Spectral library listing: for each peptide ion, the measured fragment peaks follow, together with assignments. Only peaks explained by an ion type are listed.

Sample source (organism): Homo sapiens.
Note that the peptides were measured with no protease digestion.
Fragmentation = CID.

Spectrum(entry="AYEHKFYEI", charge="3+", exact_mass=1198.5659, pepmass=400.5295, x=np.array([120.081, 132.102, 136.076, 207.113, 235.108, 470.222, 474.235, 483.241, 525.739, 534.744, 555.767, 564.772]), rel=np.array([14, 56, 54, 104, 44, 29, 152, 128, 89, 1000, 67, 110]), annotation=["imm. F", "y1+", "imm. Y", "a2+", "b2+", "b7++", "y7-H2O++", "y7++", "b8-H2O++", "b8++", "y8-H2O++", "y8++"])
Match confidence: confident, 99%

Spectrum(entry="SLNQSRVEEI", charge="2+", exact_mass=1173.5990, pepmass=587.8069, x=np.array([243.134, 487.750, 513.255, 522.259, 686.360, 732.389, 785.428, 914.471, 974.492, 1043.513]), rel=np.array([241, 230, 299, 1000, 318, 255, 367, 769, 232, 227]), annotation=["y2-H2O+", "y8++", "b9-H2O++", "b9++", "b6+", "y6+", "b7+", "b8+", "y8+", "b9+"])
Match confidence: confident, 98%